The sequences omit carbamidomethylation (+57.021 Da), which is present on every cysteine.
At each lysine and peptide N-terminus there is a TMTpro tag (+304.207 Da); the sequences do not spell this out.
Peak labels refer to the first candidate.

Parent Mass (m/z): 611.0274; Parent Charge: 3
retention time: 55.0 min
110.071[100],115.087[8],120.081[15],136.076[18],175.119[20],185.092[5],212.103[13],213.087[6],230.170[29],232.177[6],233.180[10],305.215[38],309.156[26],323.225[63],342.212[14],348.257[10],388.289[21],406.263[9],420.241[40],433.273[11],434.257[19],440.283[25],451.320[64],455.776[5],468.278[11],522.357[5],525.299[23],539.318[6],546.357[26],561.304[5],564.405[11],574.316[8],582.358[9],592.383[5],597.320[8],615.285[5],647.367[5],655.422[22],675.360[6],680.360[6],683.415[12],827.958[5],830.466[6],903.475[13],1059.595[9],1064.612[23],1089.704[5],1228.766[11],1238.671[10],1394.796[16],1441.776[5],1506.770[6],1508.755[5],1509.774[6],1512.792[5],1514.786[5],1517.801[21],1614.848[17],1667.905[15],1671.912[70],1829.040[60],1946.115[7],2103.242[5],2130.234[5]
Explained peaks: 451.320 [y1 +K]; 564.405 [y2 +L]; 433.273 [b1 +Q]; 546.357 [b2 +L]; 683.415 [b3 +H]; 342.212 [b3²⁺]; 455.776 [b5²⁺ +LN]; 561.304 [b7-NH3²⁺]; 655.422 [a3]; 110.071 [immonium H]; 305.215 [cleaved tag]
Best candidate: QLHLNNNELK - 99%
Mods: only the fixed ones; Calculated monoisotopic mass: 1830.0609 Da; Intensity explained: 29%; Source protein: SLIT and NTRK-like family, member 4 (Slitrk4, A0A8I6AET5); Location: 111-120; Order not fixed by the main ion series: L4-N5, N6-E8

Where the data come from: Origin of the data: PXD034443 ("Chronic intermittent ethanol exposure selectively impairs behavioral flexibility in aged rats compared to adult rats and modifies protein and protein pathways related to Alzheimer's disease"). Taxon: Rattus norvegicus. Experimental condition: material: hippocampus; time: young adult (8 weeks old at start); tmt mix: ethanol gavage and water gavage rats; fraction: 5. Proteins were digested with trypsin. Recorded on Q Exactive HF.